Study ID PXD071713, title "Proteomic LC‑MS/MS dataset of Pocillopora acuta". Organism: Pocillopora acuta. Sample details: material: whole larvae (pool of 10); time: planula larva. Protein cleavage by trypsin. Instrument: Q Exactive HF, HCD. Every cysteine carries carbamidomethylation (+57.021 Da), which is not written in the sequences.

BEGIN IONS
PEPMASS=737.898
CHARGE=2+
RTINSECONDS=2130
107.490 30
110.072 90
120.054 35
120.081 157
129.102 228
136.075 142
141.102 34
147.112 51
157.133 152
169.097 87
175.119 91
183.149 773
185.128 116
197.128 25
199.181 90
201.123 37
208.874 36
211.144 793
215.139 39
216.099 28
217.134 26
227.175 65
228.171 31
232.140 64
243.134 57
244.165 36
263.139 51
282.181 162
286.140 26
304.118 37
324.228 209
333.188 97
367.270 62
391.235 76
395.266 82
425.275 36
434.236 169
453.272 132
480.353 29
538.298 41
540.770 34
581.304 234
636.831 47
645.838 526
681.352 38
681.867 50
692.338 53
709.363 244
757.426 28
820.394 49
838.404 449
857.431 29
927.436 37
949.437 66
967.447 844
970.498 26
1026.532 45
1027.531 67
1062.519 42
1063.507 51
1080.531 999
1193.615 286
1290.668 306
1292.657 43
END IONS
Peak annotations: 120.08 immonium F | 141.10 int AP-28 | 157.13 a(2) | 169.10 int AP | 175.12 y(1) | 183.15 int PL-28 | 185.13 b(2) | 199.18 int LL-28 | 211.14 int PL | 215.14 int LE-28 | 227.18 int LL | 232.14 y(2) | 243.13 int LE | 282.18 b(3) | 324.23 int PLL | 333.19 y(3) | 367.27 a(4) | 395.27 b(4) | 434.24 y(4) | 453.27 int PLLE | 540.77 y(9)^2 | 581.30 y(5) | 636.83 y(11)-18^2 | 645.84 y(11)^2 | 681.35 y(12)^2 | 692.34 y(6)-17 | 709.36 y(6) | 820.39 y(7)-18 | 838.40 y(7) | 949.44 y(8)-18 | 967.45 y(8) | 1062.52 y(9)-18 | 1063.51 y(9)-17 | 1080.53 y(9) | 1193.62 y(10) | 1290.67 y(11)
Peptide call: IAPLLEEQFTTGR, 99%
Bonds covered: 12 of 12 | Observed mass: 1473.781 Da